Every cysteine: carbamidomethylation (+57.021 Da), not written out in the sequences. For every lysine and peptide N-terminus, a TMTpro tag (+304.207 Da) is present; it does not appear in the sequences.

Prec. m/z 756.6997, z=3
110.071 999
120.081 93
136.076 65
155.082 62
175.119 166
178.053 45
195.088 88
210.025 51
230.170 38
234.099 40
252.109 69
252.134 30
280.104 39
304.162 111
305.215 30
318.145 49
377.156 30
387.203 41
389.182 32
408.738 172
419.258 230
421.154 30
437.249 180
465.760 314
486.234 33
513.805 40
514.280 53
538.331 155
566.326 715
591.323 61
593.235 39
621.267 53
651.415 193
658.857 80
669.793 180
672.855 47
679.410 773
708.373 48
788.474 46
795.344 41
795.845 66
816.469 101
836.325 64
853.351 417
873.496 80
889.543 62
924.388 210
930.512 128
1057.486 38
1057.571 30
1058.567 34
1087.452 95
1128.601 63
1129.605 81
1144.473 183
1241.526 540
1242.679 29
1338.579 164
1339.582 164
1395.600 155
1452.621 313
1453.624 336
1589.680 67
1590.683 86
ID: NFIHGGPPGYAPYCEER (high)
Chemical formula: C96[13C]7H147N25[15N]2O29S
Mass error: +0.8 ppm
Intensity explained: 92%
Backbone bonds with an ion: 14 of 16
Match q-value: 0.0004
Organism: Mus musculus
Residues whose order the peaks leave open: P12-Y13, C14-E15
Peak labels:
imm H 110.071
imm F 120.081
imm Y 136.076
int. GP 155.082
y1 175.119
int. HG 195.088
int. HGG 252.109
int. GPP 252.134
y2 304.162
intact tag 305.215
int. PGY 318.145
int. PGYA 389.182
b4++ 408.738
b1 419.258
int. PYC 421.154
b5++ 437.249
b6++ 465.760
int. PPGYA 486.234
b7++ 514.280
a2 538.331
b2 566.326
b9++ 591.323
y4 593.235
y10++ 621.267
a3 651.415
y11++ 669.793
b10++ 672.855
b3 679.410
b11++ 708.373
a4 788.474
y14++ 795.344
y14++ 13C 795.845
b4 816.469
y6-NH3 836.325
y6 853.351
b5 873.496
y7 924.388
b6 930.512
y8 1087.452
y9 1144.473
y10 1241.526
y11 1338.579
y11 13C 1339.582
y12 1395.600
y13 1452.621
y13 13C 1453.624
y14 1589.680
y14 13C 1590.683

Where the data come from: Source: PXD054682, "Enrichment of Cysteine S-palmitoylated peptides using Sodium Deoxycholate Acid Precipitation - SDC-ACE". Organisms in this study: Acyrthosiphon pisum and Mus musculus. The sample: material: tissue membrane protein fraction (pooled TMT mix of six tissues); tmt channels: kidney, heart, brain, liver, brown adipose tissue, white adipose tissue (2 replicates each), tissue mixture; extract: SDC-ACE enriched de-palmitoylated peptides; method: TMTpro labelling, high pH RP fractionation, Orbitrap Exploris 480, HCD; fraction: high pH fraction 04. Proteolysis was carried out with trypsin. Fragmented by HCD.